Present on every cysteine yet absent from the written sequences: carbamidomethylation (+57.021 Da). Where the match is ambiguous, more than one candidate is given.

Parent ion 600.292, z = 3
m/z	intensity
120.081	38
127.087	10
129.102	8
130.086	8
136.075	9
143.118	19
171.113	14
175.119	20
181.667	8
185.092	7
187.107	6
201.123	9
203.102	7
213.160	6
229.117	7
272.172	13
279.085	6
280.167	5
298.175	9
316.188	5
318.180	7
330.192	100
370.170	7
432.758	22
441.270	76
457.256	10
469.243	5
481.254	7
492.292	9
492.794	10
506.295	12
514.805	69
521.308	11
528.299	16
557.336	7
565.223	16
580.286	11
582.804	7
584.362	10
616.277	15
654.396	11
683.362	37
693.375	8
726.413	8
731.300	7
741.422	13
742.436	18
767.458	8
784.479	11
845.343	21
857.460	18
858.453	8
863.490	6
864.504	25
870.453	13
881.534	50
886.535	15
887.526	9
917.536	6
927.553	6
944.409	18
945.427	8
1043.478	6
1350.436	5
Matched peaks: y1 (175.119), y4 (616.277), y5 (731.300), y6 (845.343), y7 (944.409), y8 (1043.478), b2 (203.102), b3 (316.188), b2-H2O (185.092), b3-H2O (298.175), Y immonium (136.075)
Likeliest peptide: TTIAPGSQVVNDYYDR, probability 0.90
Chemical formula: C78H119N21O28; Theoretical neutral mass: 1797.8533 Da; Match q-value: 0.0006; Protein match: Aconitate hydratase A (acn, O53166); Position in protein: 511-526; Organism: Mycobacterium tuberculosis; Measured neutral mass: 1797.854 Da

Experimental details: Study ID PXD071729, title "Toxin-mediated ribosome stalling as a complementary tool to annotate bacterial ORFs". Material from Mycobacterium tuberculosis H37Rv was analysed. Digestion: trypsin. The spectra were recorded on Orbitrap Eclipse.